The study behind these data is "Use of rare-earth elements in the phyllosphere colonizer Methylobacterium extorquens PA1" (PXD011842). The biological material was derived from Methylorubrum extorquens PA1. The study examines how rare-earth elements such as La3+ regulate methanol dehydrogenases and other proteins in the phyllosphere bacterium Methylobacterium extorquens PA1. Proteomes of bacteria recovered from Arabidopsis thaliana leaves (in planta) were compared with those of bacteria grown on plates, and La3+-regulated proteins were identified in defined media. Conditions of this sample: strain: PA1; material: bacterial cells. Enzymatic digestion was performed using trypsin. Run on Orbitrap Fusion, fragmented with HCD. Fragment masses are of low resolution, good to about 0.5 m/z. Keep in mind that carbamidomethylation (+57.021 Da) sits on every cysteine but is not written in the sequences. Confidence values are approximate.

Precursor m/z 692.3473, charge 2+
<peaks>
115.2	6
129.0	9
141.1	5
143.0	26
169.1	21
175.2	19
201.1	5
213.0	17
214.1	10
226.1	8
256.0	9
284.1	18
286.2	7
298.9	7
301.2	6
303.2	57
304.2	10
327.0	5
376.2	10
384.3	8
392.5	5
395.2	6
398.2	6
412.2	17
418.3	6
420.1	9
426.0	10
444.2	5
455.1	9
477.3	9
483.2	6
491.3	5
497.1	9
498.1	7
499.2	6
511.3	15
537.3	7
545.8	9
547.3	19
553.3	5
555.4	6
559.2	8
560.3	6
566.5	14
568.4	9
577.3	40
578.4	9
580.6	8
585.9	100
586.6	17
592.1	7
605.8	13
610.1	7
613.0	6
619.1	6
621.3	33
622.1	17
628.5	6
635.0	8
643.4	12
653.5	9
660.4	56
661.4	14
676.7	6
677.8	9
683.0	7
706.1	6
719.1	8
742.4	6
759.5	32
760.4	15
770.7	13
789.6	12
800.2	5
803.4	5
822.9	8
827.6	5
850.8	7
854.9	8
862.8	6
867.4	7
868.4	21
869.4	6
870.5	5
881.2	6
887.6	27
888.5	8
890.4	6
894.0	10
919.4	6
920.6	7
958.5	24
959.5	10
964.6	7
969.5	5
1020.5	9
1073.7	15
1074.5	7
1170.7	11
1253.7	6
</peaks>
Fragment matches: 115.2 [a2]; 143.0 [b2]; 175.2 [y1]; 286.2 [y2-NH3]; 303.2 [y2]; 398.2 [a5]; 418.3 [y3]; 497.1 [b6]; 537.3 [y9(2+)]; 547.3 [y4]; 585.9 [y10(2+)]; 621.3 [y11(2+)]; 643.4 [y5-NH3]; 660.4 [y5]; 661.4 [y5 isotope]; 742.4 [y6-NH3]; 759.5 [y6]; 760.4 [y6 isotope]; 887.6 [y7]; 888.5 [y7 isotope]; 958.5 [y8]; 959.5 [y8 isotope]; 1073.7 [y9]; 1074.5 [y9 isotope]; 1170.7 [y10]
Proposed sequence: AAAPDAQVLEDQR, probability 0.99
Calculated monoisotopic mass: 1382.6790 Da
Neutral mass: 1382.680 Da
Stretches of unproven order: none